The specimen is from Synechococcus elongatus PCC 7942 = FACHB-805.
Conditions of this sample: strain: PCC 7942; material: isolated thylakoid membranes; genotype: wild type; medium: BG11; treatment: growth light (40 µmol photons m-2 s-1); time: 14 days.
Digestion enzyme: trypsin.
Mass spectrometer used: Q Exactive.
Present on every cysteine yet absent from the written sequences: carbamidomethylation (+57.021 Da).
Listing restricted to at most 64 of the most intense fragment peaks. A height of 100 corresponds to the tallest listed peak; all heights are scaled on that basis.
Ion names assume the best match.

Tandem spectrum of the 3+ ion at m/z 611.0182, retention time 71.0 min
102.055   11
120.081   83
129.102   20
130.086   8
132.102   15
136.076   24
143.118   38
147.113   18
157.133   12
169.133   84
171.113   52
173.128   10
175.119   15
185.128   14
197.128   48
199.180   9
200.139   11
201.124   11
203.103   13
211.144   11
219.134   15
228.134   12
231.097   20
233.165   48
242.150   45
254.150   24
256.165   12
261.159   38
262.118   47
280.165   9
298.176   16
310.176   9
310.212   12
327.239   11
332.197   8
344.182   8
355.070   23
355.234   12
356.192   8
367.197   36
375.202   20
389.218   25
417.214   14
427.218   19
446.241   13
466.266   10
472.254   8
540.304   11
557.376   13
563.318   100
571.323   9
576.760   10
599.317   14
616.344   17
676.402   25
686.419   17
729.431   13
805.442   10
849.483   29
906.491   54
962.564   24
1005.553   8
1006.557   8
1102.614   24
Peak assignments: 147.113 -> y1+; 310.176 -> y2+; 367.197 -> y3+; 466.266 -> y4+; 563.318 -> y5+; 676.402 -> y6+; 805.442 -> y7+; 906.491 -> y8+; 1005.553 -> y9+; 1102.614 -> y10+; 171.113 -> b2+; 242.150 -> b3+; 355.234 -> b4+; 616.344 -> b6+; 729.431 -> b7+; 129.102 -> y1-H2O+; 130.086 -> y1-NH3+; 599.317 -> b6-NH3+; 143.118 -> a2+; 327.239 -> a4+; 157.133 -> int(AL-CO); 169.133 -> int(PV-CO); 173.128 -> int(VT-CO); 185.128 -> int(AL); 197.128 -> int(PV); 200.139 -> int(NI-CO); 201.124 -> int(VT); 203.103 -> int(TE-CO); 211.144 -> int(IP); 228.134 -> int(NI); 231.097 -> int(TE); 254.150 -> int(PVG); 256.165 -> int(AAL); 262.118 -> int(FN); 280.165 -> int(PVT-H2O); 298.176 -> int(PVT); 310.212 -> int(IPV); 332.197 -> int(ALF); 344.182 -> int(TEL); 375.202 -> int(LFN); 417.214 -> int(PVGY); 427.218 -> int(PVTE); 446.241 -> int(ALFN); 472.254 -> int(FNIP); 540.304 -> int(PVTEL); 102.055 -> immonium E; 120.081 -> immonium F; 136.076 -> immonium Y; 1006.557 -> y9+ iso1
Proposed peptides:
1) VAALFNIPVTELPVGYK [0.99]
Calculated monoisotopic mass: 1830.0291 Da; Precursor error: +2.0 ppm; Share of listed intensity explained: 79%; Backbone bonds with an ion: 14 of 16; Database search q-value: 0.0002; Source protein: Phosphoglucomutase (Synpcc7942_1268, Q31NS1); Location: 312-328; Protein's organism: Synechococcus elongatus; Order not fixed by the main ion series: V1-A2, F5-N6
Another precursor seems to contribute: LFIYEVIGLR [z=2] - 175.119 -> y1+; 261.159 -> b2+; 557.376 -> y5+; 686.419 -> y6+; 849.483 -> y7+; 962.564 -> y8+